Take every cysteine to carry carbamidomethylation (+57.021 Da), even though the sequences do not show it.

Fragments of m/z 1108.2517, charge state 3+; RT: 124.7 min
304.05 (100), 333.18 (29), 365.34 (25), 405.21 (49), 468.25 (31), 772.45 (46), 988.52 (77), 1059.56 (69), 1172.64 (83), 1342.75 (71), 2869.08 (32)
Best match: LYQVEYALEAINNASSTLGILATDGVVLAADK, 0.60
Precursor neutral mass: 3321.733 Da
Ions assigned:
304.05 100 unassigned
333.18 29 y(3)
365.34 25 unassigned
405.21 49 b(3)
468.25 31 unassigned
772.45 46 y(8)
988.52 77 y(10)
1059.56 69 y(11)
1172.64 83 y(12)
1342.75 71 y(14)
2869.08 32 unassigned

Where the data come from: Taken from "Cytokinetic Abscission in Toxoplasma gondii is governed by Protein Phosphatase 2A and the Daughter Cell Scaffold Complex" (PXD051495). The sample was obtained from Toxoplasma gondii. The proteins underwent trypsin digestion. The instrument in this experiment was Q Exactive HF.